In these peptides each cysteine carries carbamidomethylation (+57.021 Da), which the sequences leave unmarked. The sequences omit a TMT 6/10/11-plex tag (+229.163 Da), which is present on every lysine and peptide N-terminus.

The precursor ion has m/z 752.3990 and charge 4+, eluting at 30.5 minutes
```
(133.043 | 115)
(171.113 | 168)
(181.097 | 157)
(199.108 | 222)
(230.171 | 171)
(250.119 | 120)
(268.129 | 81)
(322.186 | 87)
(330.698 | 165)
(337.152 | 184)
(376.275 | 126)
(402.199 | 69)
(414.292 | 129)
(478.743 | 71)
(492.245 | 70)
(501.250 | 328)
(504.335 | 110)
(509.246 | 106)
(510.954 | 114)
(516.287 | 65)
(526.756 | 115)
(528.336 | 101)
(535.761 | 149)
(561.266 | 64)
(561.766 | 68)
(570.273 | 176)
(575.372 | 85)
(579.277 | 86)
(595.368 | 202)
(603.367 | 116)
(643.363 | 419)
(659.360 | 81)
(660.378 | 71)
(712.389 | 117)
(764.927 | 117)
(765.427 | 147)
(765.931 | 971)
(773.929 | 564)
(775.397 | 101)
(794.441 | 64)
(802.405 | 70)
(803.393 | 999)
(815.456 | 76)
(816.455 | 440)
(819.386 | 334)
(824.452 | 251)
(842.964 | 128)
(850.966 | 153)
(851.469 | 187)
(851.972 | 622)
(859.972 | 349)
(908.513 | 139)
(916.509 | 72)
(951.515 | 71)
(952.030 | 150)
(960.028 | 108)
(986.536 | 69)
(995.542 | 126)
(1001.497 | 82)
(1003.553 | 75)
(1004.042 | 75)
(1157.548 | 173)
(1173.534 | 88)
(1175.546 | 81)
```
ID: AINDCPTSSLATP[+15.9949]EDKEQAQK, 65%
Measured neutral mass: 3005.567 Da
Interpreted peaks:
- 133.043: immonium C(cam)
- 171.113: PT-CO internal
- 181.097: PT-H2O internal
- 199.108: PT internal
- 230.171: cleaved tag
- 376.275: y1
- 414.292: b2
- 504.335: y2
- 516.287: y9^3
- 528.336: b3
- 575.372: y3
- 595.368: y6^2
- 643.363: b4
- 764.927: y9-H2O^2
- 765.427: y9-H2O^2 13C
- 773.929: y9^2
- 775.397: a5
- 803.393: b5
- 815.456: y5-NH3
- 824.452: y10^2
- 850.966: y11-H2O^2
- 851.469: y11-H2O^2 13C
- 859.972: y11^2
- 916.509: y12^2
- 951.515: y13-NH3^2
- 960.028: y13^2
- 1001.497: b7
- 1003.553: y14^2
- 1157.548: b9-H2O
- 1175.546: b9

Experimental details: The sample derives from Rattus norvegicus. Sample details: material: adenohypophysis; multiplexed conditions: negative control and GnRH (gonadorelin) treated. The digesting enzyme was trypsin. Acquisition: HCD on Q Exactive HF.